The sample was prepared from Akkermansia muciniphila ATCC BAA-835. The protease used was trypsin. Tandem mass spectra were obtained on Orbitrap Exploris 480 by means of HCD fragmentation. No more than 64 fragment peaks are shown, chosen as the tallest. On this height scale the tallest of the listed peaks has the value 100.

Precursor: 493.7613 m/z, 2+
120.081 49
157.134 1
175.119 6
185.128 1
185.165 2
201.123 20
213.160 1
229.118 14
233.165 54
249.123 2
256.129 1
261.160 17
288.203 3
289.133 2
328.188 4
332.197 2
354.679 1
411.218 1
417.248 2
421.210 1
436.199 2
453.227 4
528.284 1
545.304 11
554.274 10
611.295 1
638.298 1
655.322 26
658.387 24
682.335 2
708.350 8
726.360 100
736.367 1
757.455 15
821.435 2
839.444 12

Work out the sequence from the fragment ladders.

With a charge of 2+, the precursor at m/z 493.7613 amounts to 985.508 Da as a neutral molecule.

The y-ion series, read from the C-terminus, with a start of 19.018 (water plus a proton):
y1 175.119: +156.101 = R
y3 453.227: +278.108 = a gap that fits D + Y, or F + M (order open)
y4 554.274: +101.047 = T
y5 655.322: +101.048 = T
y6 726.360: +71.038 = A
y7 839.444: +113.084 = L/I
Remaining mass between the last y ion and MH+: 147.07 = F

The b-ion series, read from the N-terminus, with a start of 1.007 (one proton):
b2 261.160: +260.153 = a gap that fits F + L/I (order open)
b3 332.197: +71.037 = A

These steps get as far as FLATT[gap 278.108]R, leaving the gaps open. L stands for leucine or isoleucine, which have the same mass.

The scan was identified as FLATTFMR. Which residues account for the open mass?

- FM: calculated 278.109, observed 278.108
The whole peptide comes to 985.506 Da, against 985.508 measured.

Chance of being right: 99%
Fragment annotation: 120.081 -> immonium F; 157.134 -> LA-CO internal; 175.119 -> y1+; 185.128 -> LA internal; 233.165 -> a2+; 249.123 -> TF internal; 261.160 -> b2+; 289.133 -> y2-NH3+; 332.197 -> b3+; 354.679 -> y6-H2O++; 411.218 -> y7-H2O++; 421.210 -> ATTF internal; 436.199 -> y3-NH3+; 453.227 -> y3+; 554.274 -> y4+; 638.298 -> y5-NH3+; 655.322 -> y5+; 708.350 -> y6-H2O+; 726.360 -> y6+; 821.435 -> y7-H2O+; 839.444 -> y7+
Likely interfering peptide: DLVLQELR (2+), giving 229.118 -> b2+; 288.203 -> y2+; 328.188 -> b3+; 417.248 -> y3+; 545.304 -> y4+; 658.387 -> y5+; 757.455 -> y6+